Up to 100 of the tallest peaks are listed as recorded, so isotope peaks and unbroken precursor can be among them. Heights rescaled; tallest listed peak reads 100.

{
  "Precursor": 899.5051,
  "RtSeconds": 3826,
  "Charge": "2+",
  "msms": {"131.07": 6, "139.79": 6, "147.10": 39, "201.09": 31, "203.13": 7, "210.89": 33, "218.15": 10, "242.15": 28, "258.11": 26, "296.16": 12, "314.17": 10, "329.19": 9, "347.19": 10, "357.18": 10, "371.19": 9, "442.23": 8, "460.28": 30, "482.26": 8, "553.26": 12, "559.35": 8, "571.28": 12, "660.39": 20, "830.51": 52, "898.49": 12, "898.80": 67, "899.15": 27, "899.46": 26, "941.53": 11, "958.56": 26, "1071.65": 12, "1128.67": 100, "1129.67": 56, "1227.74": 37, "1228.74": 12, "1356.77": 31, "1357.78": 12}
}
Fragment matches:
218.15 → y2+ +AK
347.19 → y3+ +E
460.28 → y4+ +I
559.35 → y5+ +V
660.39 → y6+ +T
830.51 → y8+ +GI
958.56 → y9+ +Q
1071.65 → y10+ +L
1128.67 → y11+ +G
1227.74 → y12+ +V
1356.77 → y13+ +E
201.09 → b2+ +EA
314.17 → b3+ +L
442.23 → b4+ +Q
571.28 → b5+ +E
329.19 → y3-H2O+
941.53 → y9-NH3+
296.16 → b3-H2O+
553.26 → b5-H2O+
242.15 → int. LQ
258.11 → int. QE
357.18 → int. QEV
371.19 → int. LQE
1129.67 → y11+ 13C
1228.74 → y12+ 13C
Putative peptide: EALQEVGLQGITVIEAK - 0.99
PTMs: none; Molecular formula: C79H136N20O27; Calculated monoisotopic mass: 1796.9884 Da; Precursor mass error: +4.0 ppm; Bond coverage: 13 of 16; Protein: Nitrogen regulatory protein P-II (glnB, Q57DC4); Protein's organism: Brucella abortus

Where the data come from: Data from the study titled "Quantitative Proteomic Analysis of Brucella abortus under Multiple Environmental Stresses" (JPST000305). The biological material was derived from Brucella abortus. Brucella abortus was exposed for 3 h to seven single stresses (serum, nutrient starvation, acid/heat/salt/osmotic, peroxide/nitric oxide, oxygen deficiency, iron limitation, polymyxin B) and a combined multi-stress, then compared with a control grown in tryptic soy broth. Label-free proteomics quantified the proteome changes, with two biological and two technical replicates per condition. Recorded for this sample: strain: 104-M; material: cells. Enzyme used for proteolysis: trypsin. Data acquired on Q Exactive.